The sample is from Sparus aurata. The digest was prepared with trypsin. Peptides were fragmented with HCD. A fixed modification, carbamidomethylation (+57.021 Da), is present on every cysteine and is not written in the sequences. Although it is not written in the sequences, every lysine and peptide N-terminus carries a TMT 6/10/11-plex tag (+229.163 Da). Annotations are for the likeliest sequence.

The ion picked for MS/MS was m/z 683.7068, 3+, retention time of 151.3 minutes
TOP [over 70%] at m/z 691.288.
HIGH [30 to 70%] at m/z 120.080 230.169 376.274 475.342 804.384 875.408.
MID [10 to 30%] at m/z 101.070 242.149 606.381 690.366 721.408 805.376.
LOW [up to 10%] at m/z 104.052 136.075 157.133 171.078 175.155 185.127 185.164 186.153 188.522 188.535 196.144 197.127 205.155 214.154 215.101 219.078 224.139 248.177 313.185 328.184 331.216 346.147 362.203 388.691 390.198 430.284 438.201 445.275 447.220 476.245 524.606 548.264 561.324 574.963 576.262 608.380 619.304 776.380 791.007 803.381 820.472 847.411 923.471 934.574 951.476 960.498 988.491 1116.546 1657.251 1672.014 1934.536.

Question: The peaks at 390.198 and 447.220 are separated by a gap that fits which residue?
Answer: Observed difference: 57.022. Matching residue: glycine (G). Residue mass: 57.021.

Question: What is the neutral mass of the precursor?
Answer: From (m/z − 1.00728) × 3 we get 2048.099 Da.

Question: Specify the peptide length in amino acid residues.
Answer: 14 amino acid residues.

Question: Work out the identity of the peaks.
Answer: b4 691.288 | y1 376.274 | b6 875.408 | intact tag 230.169 | y2 475.342 | imm Q 101.070 | y4 721.408 | y3 606.381 | internal LQ 242.149 | y5 820.472 | b3 576.262 | b7 988.491 | b1 390.198 | internal IA-28 157.133 | internal LQ-28 214.154 | internal IVD 328.184 | b8 1116.546 | internal VD 215.101 | a6 847.411 | b2 447.220 | imm M 104.052 | internal IA 185.127 | internal VDM 346.147 | a1 362.203 | a3 548.264 | a7 960.498 | internal ALQ 313.185

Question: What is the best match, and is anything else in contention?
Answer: CGEDIALQIVDMVK - confident

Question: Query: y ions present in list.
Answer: y1, y2, y3, y4 and y5.